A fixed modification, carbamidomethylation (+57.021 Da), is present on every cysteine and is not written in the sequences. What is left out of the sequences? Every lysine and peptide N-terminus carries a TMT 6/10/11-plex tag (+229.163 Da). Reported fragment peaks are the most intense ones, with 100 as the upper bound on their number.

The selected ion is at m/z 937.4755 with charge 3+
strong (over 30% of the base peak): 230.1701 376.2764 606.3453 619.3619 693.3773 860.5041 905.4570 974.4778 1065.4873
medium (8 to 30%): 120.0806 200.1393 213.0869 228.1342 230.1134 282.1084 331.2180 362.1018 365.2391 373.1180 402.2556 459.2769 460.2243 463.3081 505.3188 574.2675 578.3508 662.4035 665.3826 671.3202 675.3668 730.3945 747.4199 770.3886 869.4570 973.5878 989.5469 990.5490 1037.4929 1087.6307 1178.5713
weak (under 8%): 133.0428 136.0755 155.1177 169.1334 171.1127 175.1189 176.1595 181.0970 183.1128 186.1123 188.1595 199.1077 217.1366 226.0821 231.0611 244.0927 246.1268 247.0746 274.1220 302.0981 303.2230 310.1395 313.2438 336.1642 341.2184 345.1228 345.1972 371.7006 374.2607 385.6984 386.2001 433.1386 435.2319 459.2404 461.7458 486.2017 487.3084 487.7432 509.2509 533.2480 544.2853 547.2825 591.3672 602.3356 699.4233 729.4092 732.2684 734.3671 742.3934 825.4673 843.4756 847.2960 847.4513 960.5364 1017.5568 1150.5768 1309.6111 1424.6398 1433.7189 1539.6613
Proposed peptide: TAGFSPDCIMDDAINILQNEK, probability 0.99
Molecular formula: C115[13C]8H198N28[15N]2O40S2
Monoisotopic mass: 2809.4032 Da
Precursor error: +0.5 ppm
Share of listed intensity explained: 67%
Assignments:
mz,ion
376.2764,y(1) +K
505.3188,y(2) +E
619.3619,y(3) +N
747.4199,y(4) +Q
860.5041,y(5) +L
973.5878,y(6) +I
1087.6307,y(7) +N
331.2180,b(1) +T
402.2556,b(2) +A
459.2769,b(3) +G
606.3453,b(4) +F
693.3773,b(5) +S
905.4570,b(7) +PD
1065.4873,b(8) +C
1178.5713,b(9) +I
1309.6111,b(10) +M
1424.6398,b(11) +D
1539.6613,b(12) +D
487.3084,y(2)-H2O
602.3356,y(3)-NH3
729.4092,y(4)-H2O
730.3945,y(4)-NH3
843.4756,y(5)-NH3
675.3668,b(5)-H2O
303.2230,a(1)
374.2607,a(2)
578.3508,a(4)
665.3826,a(5)
1037.4929,a(8)
1150.5768,a(9)
200.1393,internal IN-CO
213.0869,internal PD
226.0821,internal NE-H2O
228.1342,internal IN
231.0611,internal DD
244.0927,internal NE
246.1268,internal CI-CO
247.0746,internal MD
274.1220,internal CI
302.0981,internal DDA
341.2184,internal INI
362.1018,internal MDD
373.1180,internal PDC
433.1386,internal MDDA
486.2017,internal PDCI
732.2684,internal PDCIMD
120.0806,Imm-F
133.0428,Imm-C(cam)
230.1701,intact tag

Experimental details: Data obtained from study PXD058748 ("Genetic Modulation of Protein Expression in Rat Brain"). The sample originates from Rattus norvegicus. Recorded for this sample: material: whole brain. The peptides come from proteins digested with trypsin. MS2 spectra: HCD, acquired on Orbitrap Fusion.